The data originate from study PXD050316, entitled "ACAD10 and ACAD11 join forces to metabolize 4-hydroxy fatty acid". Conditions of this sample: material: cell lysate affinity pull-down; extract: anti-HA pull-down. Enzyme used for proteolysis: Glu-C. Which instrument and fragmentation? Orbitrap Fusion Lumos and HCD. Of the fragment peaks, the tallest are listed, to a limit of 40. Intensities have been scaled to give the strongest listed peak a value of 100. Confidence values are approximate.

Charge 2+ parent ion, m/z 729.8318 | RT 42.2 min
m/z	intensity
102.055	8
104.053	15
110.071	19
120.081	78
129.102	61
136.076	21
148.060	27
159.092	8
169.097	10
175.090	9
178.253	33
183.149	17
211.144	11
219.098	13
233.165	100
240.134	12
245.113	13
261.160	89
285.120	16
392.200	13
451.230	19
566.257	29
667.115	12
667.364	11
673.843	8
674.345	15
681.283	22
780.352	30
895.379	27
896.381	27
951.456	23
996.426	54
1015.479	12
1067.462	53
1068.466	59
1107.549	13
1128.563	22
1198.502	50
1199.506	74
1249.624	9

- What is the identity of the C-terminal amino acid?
  It is glutamate (E).

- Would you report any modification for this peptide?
  No, none.

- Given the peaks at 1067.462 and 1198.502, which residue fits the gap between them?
  The gap amounts to 131.040; the matching residue is methionine (M) at residue mass 131.040.

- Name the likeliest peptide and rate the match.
  FLMATDVDDRFE [99%]

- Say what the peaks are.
  Imm-E 102.06; Imm-M 104.05; Imm-F 120.08; y1+ 148.06; a2+ 233.17; b2+ 261.16; b3+ 392.20; y3+ 451.23; y4+ 566.26; y5+ 681.28; y6+ 780.35; y7+ 895.38; y7+ isotope 896.38; y8+ 996.43; y9+ 1067.46; y9+ isotope 1068.47; y10+ 1198.50; y10+ isotope 1199.51